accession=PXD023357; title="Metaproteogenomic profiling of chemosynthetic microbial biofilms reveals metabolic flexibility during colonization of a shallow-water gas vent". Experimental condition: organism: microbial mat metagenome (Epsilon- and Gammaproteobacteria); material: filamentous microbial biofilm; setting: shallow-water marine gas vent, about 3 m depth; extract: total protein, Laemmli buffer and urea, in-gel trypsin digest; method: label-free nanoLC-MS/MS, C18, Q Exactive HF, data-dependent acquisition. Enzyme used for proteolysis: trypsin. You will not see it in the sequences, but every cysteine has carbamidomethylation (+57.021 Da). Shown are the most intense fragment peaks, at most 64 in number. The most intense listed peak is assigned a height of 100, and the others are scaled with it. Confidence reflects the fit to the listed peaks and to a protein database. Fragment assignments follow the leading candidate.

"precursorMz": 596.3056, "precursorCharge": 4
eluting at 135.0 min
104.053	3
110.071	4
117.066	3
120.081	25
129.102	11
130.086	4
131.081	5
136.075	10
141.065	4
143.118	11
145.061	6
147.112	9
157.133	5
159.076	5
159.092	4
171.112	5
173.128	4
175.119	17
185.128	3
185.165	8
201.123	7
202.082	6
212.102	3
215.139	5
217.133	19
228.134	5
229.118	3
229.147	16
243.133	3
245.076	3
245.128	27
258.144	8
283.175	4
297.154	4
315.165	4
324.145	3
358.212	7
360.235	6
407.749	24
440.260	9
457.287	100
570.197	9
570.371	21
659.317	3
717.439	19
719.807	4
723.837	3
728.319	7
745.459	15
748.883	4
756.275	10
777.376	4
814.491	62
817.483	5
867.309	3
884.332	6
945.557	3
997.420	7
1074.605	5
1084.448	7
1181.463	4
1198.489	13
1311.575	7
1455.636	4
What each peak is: 457.287 y(4); 814.491 y(7); 245.128 internal PF; 120.081 F immonium; 407.749 y(7)(2+); 570.371 y(5); 217.133 internal PF-CO; 717.439 y(6); 175.119 y(1); 229.147 y(4)(2+); 143.118 internal GI-CO; 440.260 y(4)-NH3; 258.144 b(3); 201.123 internal SL; 358.212 internal IPF; 728.319 b(13)(2+); 145.061 b(2); 202.082 internal NS; 360.235 y(3); 228.134 internal IN; 171.112 internal GI; 110.071 H immonium; 297.154 internal INS-H2O; 719.807 b(13)-NH3(2+); 1455.636 b(13); 283.175 internal PGK; 159.092 W immonium; 315.165 internal INS; 173.128 internal SL-CO; 748.883 y(13)(2+); 245.076 internal ED; 324.145 internal WH; 104.053 M immonium; 229.118 internal DI; 117.066 a(2)
Possible sequences:
1. SGINSLQWHMGEDIPFIPGKR 0.99
Theoretical neutral mass: 2381.1950 Da; Mass error: -0.7 ppm; Share of listed intensity explained: 71%; Bond coverage: 10 of 20; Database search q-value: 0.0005; Residues the ladder does not order: S1-G2, N4-W8, H9-D13, G19-K20